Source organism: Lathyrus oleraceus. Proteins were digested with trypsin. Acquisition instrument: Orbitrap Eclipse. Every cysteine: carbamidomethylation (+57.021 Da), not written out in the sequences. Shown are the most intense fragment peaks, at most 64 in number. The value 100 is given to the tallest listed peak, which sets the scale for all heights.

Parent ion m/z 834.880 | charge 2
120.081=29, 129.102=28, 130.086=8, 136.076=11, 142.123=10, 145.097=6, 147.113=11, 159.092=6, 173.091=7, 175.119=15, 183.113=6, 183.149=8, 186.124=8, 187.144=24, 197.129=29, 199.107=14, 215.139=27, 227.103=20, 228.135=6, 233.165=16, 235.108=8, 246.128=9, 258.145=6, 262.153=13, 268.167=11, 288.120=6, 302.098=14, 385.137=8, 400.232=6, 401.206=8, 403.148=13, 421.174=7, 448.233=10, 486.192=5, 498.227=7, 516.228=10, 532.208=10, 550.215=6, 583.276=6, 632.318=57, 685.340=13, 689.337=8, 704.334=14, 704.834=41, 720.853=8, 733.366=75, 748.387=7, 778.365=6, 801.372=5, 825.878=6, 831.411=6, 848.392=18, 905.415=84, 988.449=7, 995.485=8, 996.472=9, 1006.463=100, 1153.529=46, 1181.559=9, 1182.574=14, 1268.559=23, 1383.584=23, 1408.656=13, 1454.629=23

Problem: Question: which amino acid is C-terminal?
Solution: Arginine, symbol R.

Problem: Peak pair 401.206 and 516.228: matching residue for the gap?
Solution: The two peaks differ by 115.022; this matches aspartate (D), residue mass 115.027.

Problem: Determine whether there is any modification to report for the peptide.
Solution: No, there is none to report.

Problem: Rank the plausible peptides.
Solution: LTADDFTGDTPSWSR (secure, 99%)

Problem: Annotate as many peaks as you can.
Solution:
1006.463: y9
905.415: y8
733.366: y6
632.318: y5
1153.529: y10
197.129: b2-H2O
120.081: immonium F
215.139: b2
187.144: a2
1268.559: y11
1454.629: y13
1383.584: y12
848.392: y7
175.119: y1
199.107: int. TP
302.098: int. ADD
403.148: int. TADD
262.153: y2
268.167: b3-H2O
448.233: y3
516.228: b5
401.206: b4
988.449: y9-H2O
421.174: int. DFTG
498.227: b5-H2O
173.091: int. TA
825.878: precursor-H2O^2
145.097: int. TA-CO
288.120: int. TAD
159.092: immonium W

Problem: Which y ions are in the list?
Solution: y1, y2, y3, y5, y6, y7, y8, y9, y10, y11, y12 and y13.

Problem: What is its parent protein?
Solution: PRA1 family protein (KIW84_056754, A0A9D5ALK2, Pisum sativum), residues 76 to 90.

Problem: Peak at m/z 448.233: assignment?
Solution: m/z 448.233 is due to y3, that is, the last 3 residues (WSR), charge 1+.